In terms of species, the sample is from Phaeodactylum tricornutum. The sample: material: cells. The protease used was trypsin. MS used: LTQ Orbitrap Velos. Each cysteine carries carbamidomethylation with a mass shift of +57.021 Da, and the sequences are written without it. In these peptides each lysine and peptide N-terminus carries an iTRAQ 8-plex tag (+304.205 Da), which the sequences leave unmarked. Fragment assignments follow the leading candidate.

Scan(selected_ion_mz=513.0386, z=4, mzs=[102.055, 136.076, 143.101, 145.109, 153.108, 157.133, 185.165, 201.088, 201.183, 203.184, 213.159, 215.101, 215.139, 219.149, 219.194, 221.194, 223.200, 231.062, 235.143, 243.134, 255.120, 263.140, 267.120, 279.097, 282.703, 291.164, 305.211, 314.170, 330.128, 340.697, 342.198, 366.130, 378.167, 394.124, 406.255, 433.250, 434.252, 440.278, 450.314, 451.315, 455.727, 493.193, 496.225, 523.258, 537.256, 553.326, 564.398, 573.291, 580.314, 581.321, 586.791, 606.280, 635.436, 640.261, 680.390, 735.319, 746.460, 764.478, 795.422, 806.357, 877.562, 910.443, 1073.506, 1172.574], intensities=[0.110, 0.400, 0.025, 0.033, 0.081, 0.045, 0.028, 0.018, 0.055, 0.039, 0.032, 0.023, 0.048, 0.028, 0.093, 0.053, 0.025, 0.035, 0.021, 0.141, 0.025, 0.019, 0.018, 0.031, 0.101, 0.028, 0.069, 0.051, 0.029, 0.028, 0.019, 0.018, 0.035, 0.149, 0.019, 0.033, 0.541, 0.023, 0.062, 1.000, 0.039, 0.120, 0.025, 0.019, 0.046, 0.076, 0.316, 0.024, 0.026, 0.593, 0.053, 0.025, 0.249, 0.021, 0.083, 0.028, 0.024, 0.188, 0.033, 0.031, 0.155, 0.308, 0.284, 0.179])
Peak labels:
451.315,y1
581.321,b2
434.252,b1
136.076,imm(Y)
564.398,y2
910.443,b5
1073.506,b6
635.436,y3
764.478,y4
1172.574,b7
877.562,y5
394.124,int DDY
243.134,int LE
493.193,int VDDY
102.055,imm(E)
282.703,y2(2+)
680.390,b3
553.326,a2
305.211,tag ion
314.170,int LEA
215.139,int LE-28
378.167,int DYV
231.062,int DD
795.422,b4
213.159,int VL
279.097,int DY
330.128,int VDD
185.165,int VL-28
746.460,y4-18
215.101,int VD
235.143,int YV-28
406.255,a1
263.140,int YV
342.198,int VLE
201.088,int EA
Call: EFVDDYVLEAIK - 0.99
Elemental formula: C81[13C]14H149N19[15N]2O28 | Calculated mass: 2048.1291 Da | Precursor mass error: -1.9 ppm | Bond coverage: 11 of 11 | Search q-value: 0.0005 | Measured neutral mass: 2048.125 Da | Order not shown by the fragments: none